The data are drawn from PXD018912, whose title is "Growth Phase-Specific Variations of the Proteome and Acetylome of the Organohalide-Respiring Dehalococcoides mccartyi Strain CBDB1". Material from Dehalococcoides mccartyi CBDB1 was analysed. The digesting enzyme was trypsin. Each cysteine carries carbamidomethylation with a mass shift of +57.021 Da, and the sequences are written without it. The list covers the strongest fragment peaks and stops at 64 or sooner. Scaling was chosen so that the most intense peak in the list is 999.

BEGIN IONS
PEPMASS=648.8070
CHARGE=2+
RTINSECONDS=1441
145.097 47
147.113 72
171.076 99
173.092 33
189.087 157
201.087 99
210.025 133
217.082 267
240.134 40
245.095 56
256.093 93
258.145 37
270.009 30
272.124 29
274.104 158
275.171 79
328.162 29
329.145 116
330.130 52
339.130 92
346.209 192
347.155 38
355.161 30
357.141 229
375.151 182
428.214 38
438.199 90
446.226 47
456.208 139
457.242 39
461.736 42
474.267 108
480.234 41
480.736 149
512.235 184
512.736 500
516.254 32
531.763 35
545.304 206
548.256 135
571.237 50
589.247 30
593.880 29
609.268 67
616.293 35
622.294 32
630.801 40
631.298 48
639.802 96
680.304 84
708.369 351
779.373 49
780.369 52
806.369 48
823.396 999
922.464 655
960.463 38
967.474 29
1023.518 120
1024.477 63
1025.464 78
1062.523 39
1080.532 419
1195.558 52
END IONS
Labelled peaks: 147.113 [y1 +K], 275.171 [y2 +Q], 346.209 [y3 +A], 474.267 [y4 +Q], 545.304 [y5 +A], 708.369 [y6 +Y], 823.396 [y7 +D], 922.464 [y8 +V], 461.736 [y8^2], 1023.518 [y9 +T], 1080.532 [y10 +G], 1195.558 [y11 +D], 217.082 [b2 +TD], 274.104 [b3 +G], 375.151 [b4 +T], 589.247 [b6 +VD], 258.145 [y2-NH3], 457.242 [y4-NH3], 806.369 [y7-NH3], 1062.523 [y10-H2O], 531.763 [y10-H2O^2], 256.093 [b3-H2O], 357.141 [b4-H2O], 456.208 [b5-H2O], 571.237 [b6-H2O], 189.087 [a2], 347.155 [a4], 639.802 [parent-H2O^2], 328.162 [QAQ internal]
Likeliest peptide: TDGTVDYAQAQK
Confidence in the match: very strong
Competing matches: none found
Chemical formula: C54H85N15O22
Bonds covered: 11 of 11
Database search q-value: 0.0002
Protein: 4-hydroxy-tetrahydrodipicolinate synthase (dapA, Q3ZXV3)
Protein positions: 17-28
Order not fixed by the main ion series: none
Likely also present: AEAPM(ox)VATGM(ox)ER, charge 2, m/z 647.79; its peaks: 201.087 [b2], 272.124 [b3], 609.268 [y5], 680.304 [y6], 779.373 [y7]